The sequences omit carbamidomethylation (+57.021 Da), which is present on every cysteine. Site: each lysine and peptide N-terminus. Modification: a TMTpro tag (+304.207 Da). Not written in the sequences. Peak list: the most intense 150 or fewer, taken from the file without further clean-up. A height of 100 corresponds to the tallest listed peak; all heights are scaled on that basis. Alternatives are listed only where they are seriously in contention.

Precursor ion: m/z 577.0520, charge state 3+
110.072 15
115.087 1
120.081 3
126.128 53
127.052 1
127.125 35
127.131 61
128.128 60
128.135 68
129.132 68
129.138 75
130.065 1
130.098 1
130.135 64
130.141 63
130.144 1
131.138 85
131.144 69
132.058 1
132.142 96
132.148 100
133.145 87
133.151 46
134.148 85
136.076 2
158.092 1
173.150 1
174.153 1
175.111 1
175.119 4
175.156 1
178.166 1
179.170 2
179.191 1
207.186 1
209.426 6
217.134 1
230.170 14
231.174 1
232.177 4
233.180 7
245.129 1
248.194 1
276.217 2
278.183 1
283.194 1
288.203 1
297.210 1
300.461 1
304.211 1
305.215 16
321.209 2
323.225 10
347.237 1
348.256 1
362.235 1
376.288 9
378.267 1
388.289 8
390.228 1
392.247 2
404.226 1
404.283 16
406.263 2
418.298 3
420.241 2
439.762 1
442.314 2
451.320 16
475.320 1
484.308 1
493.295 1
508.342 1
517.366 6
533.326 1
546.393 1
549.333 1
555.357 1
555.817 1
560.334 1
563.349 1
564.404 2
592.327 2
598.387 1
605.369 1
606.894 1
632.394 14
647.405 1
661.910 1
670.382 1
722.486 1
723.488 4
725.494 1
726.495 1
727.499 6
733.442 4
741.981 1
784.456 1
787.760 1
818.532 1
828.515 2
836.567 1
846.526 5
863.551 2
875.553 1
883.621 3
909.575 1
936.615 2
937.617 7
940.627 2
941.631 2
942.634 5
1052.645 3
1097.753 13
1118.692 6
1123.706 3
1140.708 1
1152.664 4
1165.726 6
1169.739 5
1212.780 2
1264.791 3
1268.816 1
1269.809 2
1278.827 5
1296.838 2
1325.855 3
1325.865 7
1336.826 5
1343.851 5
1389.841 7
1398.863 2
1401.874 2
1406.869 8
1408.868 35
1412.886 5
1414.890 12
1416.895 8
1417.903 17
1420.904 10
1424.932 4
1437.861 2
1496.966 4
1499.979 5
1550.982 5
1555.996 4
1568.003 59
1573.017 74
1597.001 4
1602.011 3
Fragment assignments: 132.15 reporter, 132.14 reporter, 133.15 reporter, 134.15 reporter, 131.14 reporter, 129.14 reporter, 131.14 reporter, 128.14 reporter, 129.13 reporter, 130.14 reporter, 130.14 reporter, 127.13 reporter, 128.13 reporter, 126.13 reporter, 133.15 reporter, 127.13 reporter, 404.28 b1, 451.32 y1, 305.22 tag ion, 376.29 a1, 1325.87 y6, 517.37 b2, 846.53 b5, 1278.83 b6, 733.44 b4, 883.62 y2, 828.52 b5-H2O, 442.31 y2^2, 1212.78 y5, 598.39 y5-NH3^2, 818.53 a5, 130.14 reporter, 606.89 y5^2
Proposed peptide: VLESLKK [85%]; or something else [15%]
Formula: C61[13C]21H144N12[15N]6O20
Monoisotopic mass: 1728.1331 Da
Precursor mass error: +0.6 ppm
Matched intensity: 70%
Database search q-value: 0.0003
Stretches of unproven order: E3-S4

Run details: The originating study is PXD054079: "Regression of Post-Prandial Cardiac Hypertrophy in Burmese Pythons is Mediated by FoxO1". Sample source (organism): Python bivittatus. Conditions of this sample: material: heart ventricle tissue; mixed: pooled feeding timepoints (TMT multiplex). Digestion enzyme: trypsin. Instrument for these spectra: Q Exactive HF-X. The software merged each recognised isotope cluster into one peak at charge 1.